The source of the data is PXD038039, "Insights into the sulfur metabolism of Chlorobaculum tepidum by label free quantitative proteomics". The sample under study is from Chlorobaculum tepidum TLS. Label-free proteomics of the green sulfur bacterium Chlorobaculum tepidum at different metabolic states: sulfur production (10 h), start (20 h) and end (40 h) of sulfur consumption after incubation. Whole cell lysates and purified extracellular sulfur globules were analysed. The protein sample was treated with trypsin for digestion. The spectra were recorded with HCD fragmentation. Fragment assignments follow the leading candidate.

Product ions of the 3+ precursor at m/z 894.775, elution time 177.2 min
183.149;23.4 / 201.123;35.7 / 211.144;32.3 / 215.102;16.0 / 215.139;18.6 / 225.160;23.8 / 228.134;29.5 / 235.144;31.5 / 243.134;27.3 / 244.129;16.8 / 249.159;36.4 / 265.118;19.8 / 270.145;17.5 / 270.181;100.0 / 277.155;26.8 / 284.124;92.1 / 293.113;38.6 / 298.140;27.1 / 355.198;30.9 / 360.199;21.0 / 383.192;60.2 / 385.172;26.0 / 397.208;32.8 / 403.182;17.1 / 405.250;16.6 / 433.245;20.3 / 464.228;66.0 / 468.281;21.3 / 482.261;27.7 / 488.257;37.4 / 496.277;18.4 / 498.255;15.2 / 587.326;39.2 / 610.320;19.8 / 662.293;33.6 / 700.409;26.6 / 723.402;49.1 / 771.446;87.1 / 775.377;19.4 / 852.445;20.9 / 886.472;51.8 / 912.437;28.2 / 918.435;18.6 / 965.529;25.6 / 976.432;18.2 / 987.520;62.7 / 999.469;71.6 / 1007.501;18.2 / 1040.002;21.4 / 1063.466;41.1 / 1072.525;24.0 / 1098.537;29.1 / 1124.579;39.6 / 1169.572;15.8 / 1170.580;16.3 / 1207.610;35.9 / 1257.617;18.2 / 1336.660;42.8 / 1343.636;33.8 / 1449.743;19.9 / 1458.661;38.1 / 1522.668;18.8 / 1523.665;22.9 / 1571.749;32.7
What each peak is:
mz,ion
270.181,b_3
405.250,a_4
433.245,b_4
464.228,y_4
662.293,y_6-CH4SO
775.377,y_7-CH4SO
912.437,y_8-CH4SO
918.435,y_17^2+
976.432,y_8
999.469,y_9-CH4SO
1063.466,y_9
1098.537,y_10-CH4SO
1169.572,y_11-CH4SO
1170.580,y_11-CH4SO isotope
1343.636,y_13-CH4SO
1449.743,b_14
1458.661,y_14-CH4SO
1522.668,y_14
1523.665,y_14 isotope
1571.749,y_15-CH4SO
Suggested sequence: GVLYVDSLSLLDSSAVSHIM[Oxidation]DAMSR
Probability correct: 90%
Modifications: oxidation on M20 | Elemental formula: C114H188N30O40S2 | Calculated mass: 2681.3041 Da | Share of listed intensity explained: 32% | Backbone bonds with an ion: 8 of 24 | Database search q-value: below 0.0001 | Protein match: Magnesium-chelatase 67 kDa subunit (bchD, Q93SW0) | Residues: 96-120 | Organism: Chlorobaculum tepidum | Measured neutral mass: 2681.303 Da | Residues the ladder does not order: G1-L3, V5-L8, S9-L11, D12-S14, A15-V16, H18-D21, A22-R25
Likely interfering peptide: LPADVVQLEYELEYGTDKIEM[Oxidation]HTDALVQGQR [z=4] - b_2 211.144, y_3 360.199, b_4 397.208, y_4 488.257, b_5 496.277, y_5 587.326, y_6 700.409, b_7 723.402, y_7 771.446, y_8 886.472, b_9 965.529, y_9 987.520, y_10 1124.579